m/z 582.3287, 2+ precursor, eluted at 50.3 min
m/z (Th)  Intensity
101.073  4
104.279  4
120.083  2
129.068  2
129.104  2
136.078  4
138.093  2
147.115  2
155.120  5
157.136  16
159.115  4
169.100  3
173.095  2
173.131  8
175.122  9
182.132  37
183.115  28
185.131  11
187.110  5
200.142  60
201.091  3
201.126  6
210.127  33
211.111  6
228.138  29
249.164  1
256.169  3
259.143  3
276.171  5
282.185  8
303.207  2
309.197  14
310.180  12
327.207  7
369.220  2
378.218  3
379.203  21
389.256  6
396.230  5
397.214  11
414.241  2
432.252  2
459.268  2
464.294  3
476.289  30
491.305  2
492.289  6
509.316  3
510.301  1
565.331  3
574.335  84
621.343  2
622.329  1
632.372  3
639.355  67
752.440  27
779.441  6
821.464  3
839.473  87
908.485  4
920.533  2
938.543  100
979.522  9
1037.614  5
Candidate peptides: {"ALAEFSIEGVK": "highly likely, 90%"}
Share of listed intensity explained: 8%; Cleavages seen: 7 of 10; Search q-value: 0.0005; Source protein: Biotin carboxylase (accC, A0A2X0Q9Z0); Taxon: Brochothrix thermosphacta; Precursor neutral mass: 1162.643 Da; Stretches of unproven order: A1-L2, S6-I7, G9-V10
Ion assignments: 157.136 -> a2+; 185.131 -> b2+; 979.522 -> y9+; 779.441 -> y7+; 908.485 -> y8+; 632.372 -> y6+; 256.169 -> b3+; 303.207 -> y3+; 120.083 -> imm F; 147.115 -> y1+; 432.252 -> y4+; 129.104 -> y1-H2O+; 414.241 -> y4-H2O+

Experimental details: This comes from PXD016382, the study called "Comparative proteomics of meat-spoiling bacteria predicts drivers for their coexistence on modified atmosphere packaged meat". Conditions of this sample: material: bacterial cells; medium: meat simulation medium; time: exponential growth phase. Peptides were produced with trypsin as the protease. Peptides were fragmented with HCD and the spectra were recorded on Q Exactive HF-X.